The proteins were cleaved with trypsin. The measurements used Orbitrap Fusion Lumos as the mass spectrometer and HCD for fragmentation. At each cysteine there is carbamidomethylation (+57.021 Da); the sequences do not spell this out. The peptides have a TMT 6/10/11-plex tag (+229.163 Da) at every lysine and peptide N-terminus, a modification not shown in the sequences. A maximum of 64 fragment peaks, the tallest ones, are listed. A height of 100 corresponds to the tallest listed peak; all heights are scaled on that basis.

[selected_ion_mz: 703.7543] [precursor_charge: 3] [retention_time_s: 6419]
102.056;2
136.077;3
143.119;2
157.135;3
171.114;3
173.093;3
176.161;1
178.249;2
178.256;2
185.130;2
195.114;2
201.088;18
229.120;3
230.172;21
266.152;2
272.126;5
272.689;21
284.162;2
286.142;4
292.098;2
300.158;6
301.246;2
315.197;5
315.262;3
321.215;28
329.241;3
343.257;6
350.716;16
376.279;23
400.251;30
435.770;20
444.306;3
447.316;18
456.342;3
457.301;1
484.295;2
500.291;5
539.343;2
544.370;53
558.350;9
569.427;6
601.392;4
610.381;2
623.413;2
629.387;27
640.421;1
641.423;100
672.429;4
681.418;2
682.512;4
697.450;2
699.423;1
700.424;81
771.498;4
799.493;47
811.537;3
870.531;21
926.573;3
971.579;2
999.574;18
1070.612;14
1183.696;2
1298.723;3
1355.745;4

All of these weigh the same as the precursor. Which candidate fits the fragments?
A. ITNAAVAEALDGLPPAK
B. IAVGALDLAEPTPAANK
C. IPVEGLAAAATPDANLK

Option: A; peptide: ITNAAVAEALDGLPPAK.

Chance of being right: 99%
Fragment assignments:
102.056  imm(E)
143.119  int(AV-CO)
157.135  int(AL-CO)
171.114  int(AV)
173.093  int(AE-CO)
185.130  int(AL)
195.114  int(PP)
201.088  int(AE)
229.120  int(LD)
230.172  whole tag
266.152  int(PPA)
272.126  int(AEA)
272.689  y3++
286.142  int(LDG)
300.158  int(VAE)
315.262  a1+
321.215  y4++
343.257  b1+
376.279  y1+
444.306  b2+
447.316  y2+
544.370  y3+
558.350  b3+
601.392  a4+
623.413  y4-H2O+
629.387  b4+
641.423  y4+
672.429  a5+
700.424  b5+
771.498  a6+
799.493  b6+
811.537  y6+
870.531  b7+
971.579  a8+
999.574  b8+
1070.612  b9+
1183.696  b10+
1298.723  b11+
1355.745  b12+